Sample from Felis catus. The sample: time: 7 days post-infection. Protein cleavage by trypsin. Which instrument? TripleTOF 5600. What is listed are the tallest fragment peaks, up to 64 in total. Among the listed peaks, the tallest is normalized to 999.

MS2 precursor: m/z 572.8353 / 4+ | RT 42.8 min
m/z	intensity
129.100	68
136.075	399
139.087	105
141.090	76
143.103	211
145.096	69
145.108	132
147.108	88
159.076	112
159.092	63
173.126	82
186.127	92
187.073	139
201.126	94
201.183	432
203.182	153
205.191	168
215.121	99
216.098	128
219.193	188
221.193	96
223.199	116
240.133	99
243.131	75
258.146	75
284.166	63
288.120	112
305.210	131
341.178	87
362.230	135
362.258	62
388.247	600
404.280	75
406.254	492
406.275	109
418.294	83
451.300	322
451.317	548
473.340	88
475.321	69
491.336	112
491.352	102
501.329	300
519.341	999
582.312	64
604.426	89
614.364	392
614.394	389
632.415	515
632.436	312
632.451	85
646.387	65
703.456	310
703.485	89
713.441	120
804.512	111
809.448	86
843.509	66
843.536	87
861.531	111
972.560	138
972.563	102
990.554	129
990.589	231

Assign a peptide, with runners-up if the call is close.
[+304.2054]-TILATGELGSLTNVYK[+304.2054] (0.99)

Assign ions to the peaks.
136.075 → immonium Y
240.133 → int(LGS-H2O)
258.146 → int(LGS)
288.120 → int(TGE)
305.210 → intact tag
406.254 → b1+
451.317 → y1+
491.352 → a2+
501.329 → b2-H2O+
519.341 → b2+
604.426 → a3+
632.436 → b3+
703.456 → b4+
713.441 → y3+
804.512 → b5+
843.536 → b6-H2O+
861.531 → b6+
972.563 → b7-H2O+
990.589 → b7+

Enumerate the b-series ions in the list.
b1, b2, b3, b4, b5, b6 and b7.

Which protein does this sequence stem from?
deoxyribose-phosphate aldolase (DERA, A0ABI7Z4I7), residues 275 to 290.